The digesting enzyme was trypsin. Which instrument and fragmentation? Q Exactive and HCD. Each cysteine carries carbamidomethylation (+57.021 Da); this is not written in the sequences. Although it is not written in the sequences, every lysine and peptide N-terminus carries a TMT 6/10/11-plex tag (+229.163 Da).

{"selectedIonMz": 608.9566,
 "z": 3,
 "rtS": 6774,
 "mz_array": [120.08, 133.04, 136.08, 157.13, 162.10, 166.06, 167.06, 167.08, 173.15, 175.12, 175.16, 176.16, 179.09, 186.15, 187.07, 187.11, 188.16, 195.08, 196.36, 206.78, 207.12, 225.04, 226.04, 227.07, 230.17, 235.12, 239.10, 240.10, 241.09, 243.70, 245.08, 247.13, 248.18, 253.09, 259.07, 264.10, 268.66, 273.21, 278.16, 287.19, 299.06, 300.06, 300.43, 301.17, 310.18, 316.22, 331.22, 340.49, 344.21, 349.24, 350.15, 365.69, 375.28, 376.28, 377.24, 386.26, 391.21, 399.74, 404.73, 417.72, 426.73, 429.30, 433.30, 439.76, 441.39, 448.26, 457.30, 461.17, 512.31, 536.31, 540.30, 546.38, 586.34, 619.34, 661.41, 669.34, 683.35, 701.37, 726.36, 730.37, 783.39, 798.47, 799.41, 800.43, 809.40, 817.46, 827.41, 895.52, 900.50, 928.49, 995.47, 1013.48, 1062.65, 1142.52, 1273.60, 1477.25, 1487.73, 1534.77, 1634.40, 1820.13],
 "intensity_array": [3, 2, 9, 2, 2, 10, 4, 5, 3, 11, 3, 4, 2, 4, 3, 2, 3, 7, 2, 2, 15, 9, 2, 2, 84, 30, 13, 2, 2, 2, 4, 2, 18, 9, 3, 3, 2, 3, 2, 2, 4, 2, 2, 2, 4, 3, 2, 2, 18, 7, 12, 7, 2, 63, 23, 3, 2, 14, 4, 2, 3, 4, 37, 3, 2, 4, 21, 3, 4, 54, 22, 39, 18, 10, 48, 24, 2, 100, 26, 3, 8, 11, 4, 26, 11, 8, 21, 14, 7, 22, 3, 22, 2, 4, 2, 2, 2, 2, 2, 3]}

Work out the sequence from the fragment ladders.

Precursor: m/z 608.9566; charge: 3+; neutral mass: 1823.848 Da.

Here is the y series, read from the C-terminus and starting from water plus a proton (19.018):
y1 376.28: +357.26 = K(+229.16)
y2 536.31: +160.03 = C(+57.02)
y3 683.35: +147.04 = M(+15.99)
Whole peptide (MH+) minus the last y ion: 1141.51 = a gap of unknown composition

b series read N-terminus first; origin at a proton (1.007):
b1 377.24: +376.23 = F with the terminal +229.16
b2 540.30: +163.06 = Y
b3 669.34: +129.04 = E
b4 726.36: +57.02 = G
b5 827.41: +101.05 = T
b(n) 1013.48: +186.07 = a gap that could be W, or A + D, or E + G
b(n) 1142.52: +129.04 = E
Going from the last b ion to the whole peptide (MH+ minus water): 664.32 = a gap of unknown composition

Combined: FYEGT[186.07 Da]EM[Oxidation]CK. These steps give only the mass of each gap.

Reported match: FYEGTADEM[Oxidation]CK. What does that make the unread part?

186.07: AD, 186.064 by calculation
Peptide mass: 1823.848 Da (calculated).

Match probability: 0.99
What each peak is: 376.28 [y1 +K] | 536.31 [y2 +C] | 268.66 [y2^2] | 683.35 [y3 +M[Oxidation]] | 377.24 [b1 +F] | 540.30 [b2 +Y] | 669.34 [b3 +E] | 726.36 [b4 +G] | 827.41 [b5 +T] | 1013.48 [b7 +AD] | 1142.52 [b8 +E] | 619.34 [y3-CH4SO] | 809.40 [b5-H2O] | 995.47 [b7-H2O] | 349.24 [a1] | 512.31 [a2] | 799.41 [a5] | 120.08 [immonium F] | 133.04 [immonium C(cam)] | 136.08 [immonium Y] | 230.17 [whole tag]